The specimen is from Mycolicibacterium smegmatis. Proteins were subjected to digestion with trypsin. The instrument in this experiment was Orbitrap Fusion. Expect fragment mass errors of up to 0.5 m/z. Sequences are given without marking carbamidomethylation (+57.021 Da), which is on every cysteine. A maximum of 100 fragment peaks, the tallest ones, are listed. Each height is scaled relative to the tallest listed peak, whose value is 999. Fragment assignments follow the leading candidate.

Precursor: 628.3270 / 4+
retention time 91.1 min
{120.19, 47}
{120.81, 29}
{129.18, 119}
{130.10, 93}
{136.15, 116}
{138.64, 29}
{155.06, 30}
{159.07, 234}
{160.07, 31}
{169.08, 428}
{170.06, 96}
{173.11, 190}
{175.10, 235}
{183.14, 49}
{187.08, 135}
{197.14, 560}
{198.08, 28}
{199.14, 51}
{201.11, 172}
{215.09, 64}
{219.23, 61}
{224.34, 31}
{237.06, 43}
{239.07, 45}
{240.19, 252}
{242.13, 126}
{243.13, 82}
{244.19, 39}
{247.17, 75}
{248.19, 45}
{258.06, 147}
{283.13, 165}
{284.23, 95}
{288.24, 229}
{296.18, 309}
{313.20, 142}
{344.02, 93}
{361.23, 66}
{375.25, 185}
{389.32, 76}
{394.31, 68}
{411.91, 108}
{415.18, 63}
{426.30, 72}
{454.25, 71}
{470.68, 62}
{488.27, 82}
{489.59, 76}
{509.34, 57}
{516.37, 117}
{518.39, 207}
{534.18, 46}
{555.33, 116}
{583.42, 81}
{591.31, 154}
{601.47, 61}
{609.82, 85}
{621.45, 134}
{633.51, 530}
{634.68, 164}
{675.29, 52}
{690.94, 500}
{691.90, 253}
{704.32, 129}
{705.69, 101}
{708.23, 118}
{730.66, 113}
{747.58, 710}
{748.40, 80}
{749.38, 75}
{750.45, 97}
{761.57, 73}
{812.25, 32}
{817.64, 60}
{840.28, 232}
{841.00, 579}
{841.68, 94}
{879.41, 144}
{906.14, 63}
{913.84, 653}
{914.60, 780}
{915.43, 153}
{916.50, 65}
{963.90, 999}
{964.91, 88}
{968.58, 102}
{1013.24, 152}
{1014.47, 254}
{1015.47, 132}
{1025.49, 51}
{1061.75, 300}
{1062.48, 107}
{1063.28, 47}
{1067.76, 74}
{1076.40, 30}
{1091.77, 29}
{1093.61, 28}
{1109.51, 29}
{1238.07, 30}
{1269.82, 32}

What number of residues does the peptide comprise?
It has 21 residues.

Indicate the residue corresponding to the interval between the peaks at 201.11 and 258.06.
Observed difference: 56.95. Matching residue: glycine (G). Residue mass: 57.02.

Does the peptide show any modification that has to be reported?
Modifications to report: none.

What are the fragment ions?
y1 175.10, y2 288.24, y4 516.37, y7 879.41, y8++ 518.39, y10++ 633.51, y11++ 690.94, y12++ 747.58, y13++ 840.28, y14++ 913.84, y14+++ 609.82, y15++ 963.90, y16++ 1013.24, y17++ 1061.75, y17+++ 708.23, b2 201.11, b3 258.06, b4 389.32, b2-H2O 183.14, b3-H2O 240.19, a2 173.11, imm. F 120.19, imm. W 159.07

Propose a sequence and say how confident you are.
{"LSGMPVVFWLDTERPHEVELR": "near certain"}

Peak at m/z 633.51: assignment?
At m/z 633.51: y10++, corresponding to the last 10 residues (TERPHEVELR), charge 2+.

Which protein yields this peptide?
Isocitrate dehydrogenase [NADP] (MSMEG_1654, A0QSZ3), residues 482 to 502.

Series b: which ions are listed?
b2, b3 and b4.

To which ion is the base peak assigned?
The identity of the m/z 963.90 peak is y15++: the last 15 residues (VFWLDTERPHEVELR), charge 2+.